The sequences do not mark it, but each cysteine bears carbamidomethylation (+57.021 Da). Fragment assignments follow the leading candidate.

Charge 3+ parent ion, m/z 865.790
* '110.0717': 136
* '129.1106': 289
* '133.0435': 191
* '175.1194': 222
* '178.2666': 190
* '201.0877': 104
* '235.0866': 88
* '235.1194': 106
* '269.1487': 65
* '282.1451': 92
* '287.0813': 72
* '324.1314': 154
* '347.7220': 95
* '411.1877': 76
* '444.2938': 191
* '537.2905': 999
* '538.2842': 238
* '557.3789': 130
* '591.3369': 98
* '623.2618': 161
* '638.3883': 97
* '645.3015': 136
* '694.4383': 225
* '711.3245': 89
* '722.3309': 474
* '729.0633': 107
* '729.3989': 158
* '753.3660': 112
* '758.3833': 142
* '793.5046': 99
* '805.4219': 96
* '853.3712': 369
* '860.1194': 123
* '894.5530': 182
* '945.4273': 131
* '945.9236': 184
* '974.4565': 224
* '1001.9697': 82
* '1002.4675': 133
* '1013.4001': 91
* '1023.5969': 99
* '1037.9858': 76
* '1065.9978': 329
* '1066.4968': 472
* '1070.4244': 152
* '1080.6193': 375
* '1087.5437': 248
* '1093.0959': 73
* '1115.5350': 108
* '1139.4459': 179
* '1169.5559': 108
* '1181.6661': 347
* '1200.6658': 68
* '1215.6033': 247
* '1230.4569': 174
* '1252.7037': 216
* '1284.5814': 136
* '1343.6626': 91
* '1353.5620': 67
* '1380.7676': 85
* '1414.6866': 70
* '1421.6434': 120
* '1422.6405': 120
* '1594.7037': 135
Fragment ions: y1 +R (175.12); y4 +GVL (444.29); y5 +L (557.38); y6 +H (694.44); y6^2+ (347.72); y7 +V (793.50); y8 +T (894.55); y9 +E (1023.60); y10 +G (1080.62); y11 +T (1181.67); y11^2+ (591.34); y12 +A (1252.70); y13 +Q (1380.77); y20^2+ (1093.10); b3 +(pyro)-QVA (282.15); b4 +E (411.19); b6 +PH (645.30); b7 +L (758.38); b9 +SE (974.46); b10 +L (1087.54); b11 +Q (1215.60); b12 +Q (1343.66); b13 +A (1414.69); precursor-NH3^3+ (860.12); immonium H (110.07)
Rank 1: (pyro)-QVAEPHLSELQQATGETVHLGVLR
Posterior probability: 99%
Mods: cyclisation to pyroglutamate on the N-terminus
Bond coverage: 17 of 23
Observed mass: 2594.348 Da

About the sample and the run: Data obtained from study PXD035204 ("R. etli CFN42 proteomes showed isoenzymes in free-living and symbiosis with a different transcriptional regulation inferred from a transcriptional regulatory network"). This sample is of Rhizobium etli CFN 42 origin. Experimental condition: strain: CFN42; material: free-living cells; setting: free-living culture; time: 6 h growth; medium: minimal medium with ammonium chloride and succinate. The proteins underwent trypsin digestion. Mass spectrometer: LTQ. Fragmentation method: HCD.